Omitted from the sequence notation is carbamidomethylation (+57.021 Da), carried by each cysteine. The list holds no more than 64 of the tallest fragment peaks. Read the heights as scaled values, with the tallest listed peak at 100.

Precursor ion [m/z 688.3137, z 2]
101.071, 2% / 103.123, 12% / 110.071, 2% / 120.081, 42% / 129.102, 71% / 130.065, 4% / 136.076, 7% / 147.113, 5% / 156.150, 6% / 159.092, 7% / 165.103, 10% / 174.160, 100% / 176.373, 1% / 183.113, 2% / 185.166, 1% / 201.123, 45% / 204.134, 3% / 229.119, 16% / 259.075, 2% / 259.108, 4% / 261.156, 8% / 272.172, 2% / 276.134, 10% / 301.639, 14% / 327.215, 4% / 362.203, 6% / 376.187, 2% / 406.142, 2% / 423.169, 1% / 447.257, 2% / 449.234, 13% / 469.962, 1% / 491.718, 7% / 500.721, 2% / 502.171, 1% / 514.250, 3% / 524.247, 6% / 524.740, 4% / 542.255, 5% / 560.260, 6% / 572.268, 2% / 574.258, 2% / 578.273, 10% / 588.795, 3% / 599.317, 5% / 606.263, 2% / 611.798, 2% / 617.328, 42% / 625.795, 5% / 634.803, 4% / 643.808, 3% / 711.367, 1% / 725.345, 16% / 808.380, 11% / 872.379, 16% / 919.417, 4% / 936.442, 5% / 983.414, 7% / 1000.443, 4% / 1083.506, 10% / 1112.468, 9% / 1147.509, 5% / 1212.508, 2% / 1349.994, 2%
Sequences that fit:
  DIFQM[Oxidation]FESTGGK (confident, 99%)
Monoisotopic mass: 1374.6126 Da
Mass error: +0.2 ppm
Bond coverage: 10 of 11
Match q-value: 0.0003
Observed mass: 1374.613 Da
Residues the ladder does not order: D1-I2
Fragment annotation:
101.071, 2% (immonium Q) / 103.123, 12% (unknown) / 110.071, 2% (unknown) / 120.081, 42% (immonium F) / 129.102, 71% (y1-H2O) / 130.065, 4% (unknown) / 136.076, 7% (unknown) / 147.113, 5% (y1) / 156.150, 6% (unknown) / 159.092, 7% (unknown) / 165.103, 10% (unknown) / 174.160, 100% (unknown) / 176.373, 1% (unknown) / 183.113, 2% (unknown) / 185.166, 1% (unknown) / 201.123, 45% (a2) / 204.134, 3% (y2) / 229.119, 16% (b2) / 259.075, 2% (unknown) / 259.108, 4% (unknown) / 261.156, 8% (y3) / 272.172, 2% (unknown) / 276.134, 10% (unknown) / 301.639, 14% (unknown) / 327.215, 4% (unknown) / 362.203, 6% (y4) / 376.187, 2% (b3) / 406.142, 2% (unknown) / 423.169, 1% (internal FQM[Oxidation]) / 447.257, 2% (unknown) / 449.234, 13% (y5) / 469.962, 1% (unknown) / 491.718, 7% (y9-H2O^2) / 500.721, 2% (y9^2) / 502.171, 1% (unknown) / 514.250, 3% (unknown) / 524.247, 6% (unknown) / 524.740, 4% (unknown) / 542.255, 5% (y10-CH4SO^2) / 560.260, 6% (unknown) / 572.268, 2% (unknown) / 574.258, 2% (y10^2) / 578.273, 10% (y6) / 588.795, 3% (unknown) / 599.317, 5% (unknown) / 606.263, 2% (unknown) / 611.798, 2% (unknown) / 617.328, 42% (unknown) / 625.795, 5% (unknown) / 634.803, 4% (unknown) / 643.808, 3% (unknown) / 711.367, 1% (unknown) / 725.345, 16% (y7) / 808.380, 11% (y8-CH4SO) / 872.379, 16% (y8) / 919.417, 4% (unknown) / 936.442, 5% (y9-CH4SO) / 983.414, 7% (y9-NH3) / 1000.443, 4% (y9) / 1083.506, 10% (y10-CH4SO) / 1112.468, 9% (unknown) / 1147.509, 5% (y10) / 1212.508, 2% (unknown) / 1349.994, 2% (unknown)

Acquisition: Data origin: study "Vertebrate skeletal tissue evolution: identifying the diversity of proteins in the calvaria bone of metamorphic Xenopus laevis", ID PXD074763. The sample was taken from Xenopus laevis. Conditions of this sample: material: calvaria bone (frontoparietal); time: stage NF60 (metamorphic tadpole). The proteins were cleaved with trypsin. Measured on Q Exactive HF-X. Multiply charged fragments may be listed at their singly charged m/z, since the data were charge-deconvoluted.